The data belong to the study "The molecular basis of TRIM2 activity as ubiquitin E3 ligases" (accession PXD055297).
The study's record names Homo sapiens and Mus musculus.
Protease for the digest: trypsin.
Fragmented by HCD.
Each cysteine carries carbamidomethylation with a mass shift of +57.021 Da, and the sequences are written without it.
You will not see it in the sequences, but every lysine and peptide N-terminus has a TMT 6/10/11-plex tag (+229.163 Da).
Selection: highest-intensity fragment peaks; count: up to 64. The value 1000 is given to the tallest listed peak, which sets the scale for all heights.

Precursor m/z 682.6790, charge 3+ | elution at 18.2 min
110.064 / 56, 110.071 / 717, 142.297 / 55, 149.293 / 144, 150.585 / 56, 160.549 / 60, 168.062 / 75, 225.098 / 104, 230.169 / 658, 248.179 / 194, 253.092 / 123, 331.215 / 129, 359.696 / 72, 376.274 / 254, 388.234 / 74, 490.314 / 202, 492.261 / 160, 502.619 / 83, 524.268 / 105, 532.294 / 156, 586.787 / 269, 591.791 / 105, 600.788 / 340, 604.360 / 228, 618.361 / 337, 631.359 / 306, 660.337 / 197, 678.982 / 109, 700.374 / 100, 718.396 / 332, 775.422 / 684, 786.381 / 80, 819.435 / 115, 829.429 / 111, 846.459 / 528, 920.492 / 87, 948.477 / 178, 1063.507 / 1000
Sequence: TGSGVSTEDHAGNNNK
Confidence: 0.99
Alternatives: nothing close
Molecular formula: C77[13C]8H138N24[15N]2O32 | Calculated monoisotopic mass: 2045.0180 Da | Mass error: -1.4 ppm | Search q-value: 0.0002 | Protein's organism: Mus musculus | Observed mass: 2045.015 Da | Residues whose order the peaks leave open: G12-N13
Annotation: H immonium (110.07) | internal-DH-CO (225.10) | whole tag (230.17) | internal-DH (253.09) | b1+ (331.22) | y1+ (376.27) | b2+ (388.23) | y2+ (490.31) | y7++ (492.26) | b4+ (532.29) | b10++ (600.79) | y3+ (604.36) | b5+ (631.36) | b6-H2O+ (700.37) | b6+ (718.40) | y5+ (775.42) | y13++ (786.38) | b7+ (819.44) | y6-NH3+ (829.43) | y6+ (846.46) | b8+ (948.48) | b9+ (1063.51)